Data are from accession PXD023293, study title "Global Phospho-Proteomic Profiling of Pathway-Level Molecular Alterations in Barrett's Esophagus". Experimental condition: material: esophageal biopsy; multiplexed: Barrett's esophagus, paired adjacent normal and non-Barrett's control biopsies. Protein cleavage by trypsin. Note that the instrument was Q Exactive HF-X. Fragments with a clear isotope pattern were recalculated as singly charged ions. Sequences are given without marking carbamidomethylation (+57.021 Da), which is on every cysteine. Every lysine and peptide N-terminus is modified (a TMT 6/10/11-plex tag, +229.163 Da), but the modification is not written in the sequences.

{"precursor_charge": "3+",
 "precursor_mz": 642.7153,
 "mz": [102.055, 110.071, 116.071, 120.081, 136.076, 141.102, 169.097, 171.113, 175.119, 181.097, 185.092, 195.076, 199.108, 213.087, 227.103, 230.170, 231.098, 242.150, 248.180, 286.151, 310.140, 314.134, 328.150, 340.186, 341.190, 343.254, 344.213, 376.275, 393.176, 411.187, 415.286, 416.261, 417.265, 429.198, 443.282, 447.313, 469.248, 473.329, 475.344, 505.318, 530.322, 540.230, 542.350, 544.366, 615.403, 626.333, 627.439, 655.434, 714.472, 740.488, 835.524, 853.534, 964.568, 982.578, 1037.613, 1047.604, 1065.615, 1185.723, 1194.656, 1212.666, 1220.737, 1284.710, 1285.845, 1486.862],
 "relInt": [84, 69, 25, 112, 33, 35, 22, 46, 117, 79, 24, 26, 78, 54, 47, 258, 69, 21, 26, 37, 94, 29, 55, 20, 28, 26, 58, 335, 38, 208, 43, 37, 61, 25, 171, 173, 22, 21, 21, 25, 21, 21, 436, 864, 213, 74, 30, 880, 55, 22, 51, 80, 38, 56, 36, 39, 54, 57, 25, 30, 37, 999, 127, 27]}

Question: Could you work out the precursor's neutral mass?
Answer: 1925.124 Da, found by subtracting 1.00728 from the m/z and multiplying the difference by 3.

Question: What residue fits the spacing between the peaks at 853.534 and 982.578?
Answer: The gap comes to 129.044. The residue that fits is glutamate (E), residue mass 129.043.

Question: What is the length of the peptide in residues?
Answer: 14 amino acid residues.

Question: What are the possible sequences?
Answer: NVVLPTETEVAPAK [0.99]

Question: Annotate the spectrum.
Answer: 102.055: immonium E, 141.102: int(AP-28), 169.097: int(AP), 171.113: int(VA), 181.097: int(PT-18), 199.108: int(PT), 213.087: int(TE-18), 230.170: cleaved tag, 231.098: int(TE), 310.140: int(PTE-18), 328.150: int(PTE), 344.213: b1, 376.275: y1, 415.286: a2, 429.198: int(PTET), 443.282: b2, 447.313: y2, 542.350: b3, 544.366: y3, 615.403: y4, 627.439: a4, 655.434: b4, 714.472: y5, 835.524: b6-18, 853.534: b6, 964.568: b7-18, 982.578: b7, 1065.615: b8-18, 1194.656: b9-18, 1212.666: b9

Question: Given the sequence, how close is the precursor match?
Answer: Compared with the calculated m/z (642.7153), the error amounts to +0.1 ppm.

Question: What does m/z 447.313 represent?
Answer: You are looking at y2 at m/z 447.313, which corresponds to the last 2 residues (AK), charge 1+.

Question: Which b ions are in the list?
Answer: b1, b2, b3, b4, b6, b7 and b9.